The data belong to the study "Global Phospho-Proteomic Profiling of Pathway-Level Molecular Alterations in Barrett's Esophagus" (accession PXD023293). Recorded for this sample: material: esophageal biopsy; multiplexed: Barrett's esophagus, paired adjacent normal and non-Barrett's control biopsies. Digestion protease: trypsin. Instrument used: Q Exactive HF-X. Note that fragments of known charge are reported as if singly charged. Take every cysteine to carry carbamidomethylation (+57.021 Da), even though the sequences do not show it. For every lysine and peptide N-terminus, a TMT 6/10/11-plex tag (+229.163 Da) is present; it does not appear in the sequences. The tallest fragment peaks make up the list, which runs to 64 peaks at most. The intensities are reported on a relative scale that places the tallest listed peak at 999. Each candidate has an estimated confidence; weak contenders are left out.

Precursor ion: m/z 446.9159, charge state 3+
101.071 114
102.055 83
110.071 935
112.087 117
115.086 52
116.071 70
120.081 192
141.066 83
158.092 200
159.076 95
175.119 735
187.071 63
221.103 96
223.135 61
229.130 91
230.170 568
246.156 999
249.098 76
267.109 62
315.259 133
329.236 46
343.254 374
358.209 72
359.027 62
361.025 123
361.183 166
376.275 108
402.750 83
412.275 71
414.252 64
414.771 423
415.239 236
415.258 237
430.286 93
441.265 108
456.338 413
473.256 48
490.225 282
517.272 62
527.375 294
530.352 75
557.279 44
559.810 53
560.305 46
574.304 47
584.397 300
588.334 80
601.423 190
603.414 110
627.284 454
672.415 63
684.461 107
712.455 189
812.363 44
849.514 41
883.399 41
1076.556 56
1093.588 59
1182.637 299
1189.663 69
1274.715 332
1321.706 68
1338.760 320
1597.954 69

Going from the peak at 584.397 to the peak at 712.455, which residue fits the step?
For a gap of 128.058, the match is glutamine (Q), with residue mass 128.059.

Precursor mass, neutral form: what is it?
Computed: 1337.726 Da. Method: (m/z − 1.00728) × 3.

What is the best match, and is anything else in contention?
ILAGQHEDAR
Conf.: 99%

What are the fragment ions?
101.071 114 imm(Q)
102.055 83 imm(E)
110.071 935 imm(H)
112.087 117 imm(R-17)
115.086 52 ?
116.071 70 ?
120.081 192 ?
141.066 83 ?
158.092 200 y1-17
159.076 95 int(DA-28)
175.119 735 y1
187.071 63 int(DA)
221.103 96 ?
223.135 61 ?
229.130 91 y2-17
230.170 568 cleaved tag
246.156 999 y2
249.098 76 int(HE-18)
267.109 62 int(HE)
315.259 133 a1
329.236 46 ?
343.254 374 b1
358.209 72 ?
359.027 62 ?
361.025 123 ?
361.183 166 y3
376.275 108 ?
402.750 83 ?
412.275 71 ?
414.252 64 ?
414.771 423 ?
415.239 236 ?
415.258 237 ?
430.286 93 ?
441.265 108 ?
456.338 413 b2
473.256 48 ?
490.225 282 y4
517.272 62 ?
527.375 294 b3
530.352 75 ?
557.279 44 ?
559.810 53 ?
560.305 46 ?
574.304 47 b9-17^2
584.397 300 b4
588.334 80 ?
601.423 190 ?
603.414 110 ?
627.284 454 y5
672.415 63 ?
684.461 107 a5
712.455 189 b5
812.363 44 y7
849.514 41 b6
883.399 41 y8
1076.556 56 b8-17
1093.588 59 b8
1182.637 299 ?
1189.663 69 ?
1274.715 332 ?
1321.706 68 ?
1338.760 320 ?
1597.954 69 ?

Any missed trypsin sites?
No, none.

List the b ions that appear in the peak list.
b1, b2, b3, b4, b5, b6 and b8.

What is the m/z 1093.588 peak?
The m/z 1093.588 peak is b8, meaning the first 8 residues (ILAGQHED), charge 1+.

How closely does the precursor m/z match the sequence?
Theory gives m/z 446.9158; the error is then +0.3 ppm.